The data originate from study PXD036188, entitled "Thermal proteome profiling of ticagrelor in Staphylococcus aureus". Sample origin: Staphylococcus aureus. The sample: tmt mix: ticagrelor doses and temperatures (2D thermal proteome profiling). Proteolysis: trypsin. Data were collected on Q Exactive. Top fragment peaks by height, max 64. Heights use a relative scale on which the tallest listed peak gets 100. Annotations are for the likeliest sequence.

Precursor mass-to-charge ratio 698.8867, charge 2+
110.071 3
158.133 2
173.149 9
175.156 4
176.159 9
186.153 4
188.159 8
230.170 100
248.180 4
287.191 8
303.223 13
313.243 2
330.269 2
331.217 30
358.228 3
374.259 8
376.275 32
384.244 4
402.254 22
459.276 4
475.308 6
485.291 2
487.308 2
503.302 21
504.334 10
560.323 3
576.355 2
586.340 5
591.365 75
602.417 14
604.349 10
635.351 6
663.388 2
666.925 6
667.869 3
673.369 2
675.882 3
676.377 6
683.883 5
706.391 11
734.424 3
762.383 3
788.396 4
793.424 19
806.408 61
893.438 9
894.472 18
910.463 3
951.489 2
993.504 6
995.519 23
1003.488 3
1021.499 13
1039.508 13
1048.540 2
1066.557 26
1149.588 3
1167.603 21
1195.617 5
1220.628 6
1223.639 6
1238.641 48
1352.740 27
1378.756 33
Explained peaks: {"y1": 376.275, "y2": 504.334, "y3": 591.365, "y4": 706.391, "y5": 793.424, "y6": 894.472, "y7": 995.519, "y8": 1066.557, "b1": 331.217, "b2": 402.254, "b3": 503.302, "b4": 604.349, "b6": 806.408, "b7": 893.438, "b8": 1021.499, "y2-NH3": 487.308, "y8-H2O": 1048.540, "b2-H2O": 384.244, "b3-H2O": 485.291, "b4-H2O": 586.340, "b5-H2O": 673.369, "b6-H2O": 788.396, "b8-H2O": 1003.488, "a1": 303.223, "a2": 374.259, "a3": 475.308, "a4": 576.355, "a8": 993.504, "intact tag": 230.170}
Best match: [TMT6plex]-TATTSDSQK[TMT6plex]
Probability correct: 0.99
Modified residues: a TMT 6/10/11-plex tag on the N-terminus and a TMT 6/10/11-plex tag on K9 | Molecular formula: C52[13C]8H103N13[15N]2O22 | Mass error: -1.6 ppm | Bonds covered: 8 of 8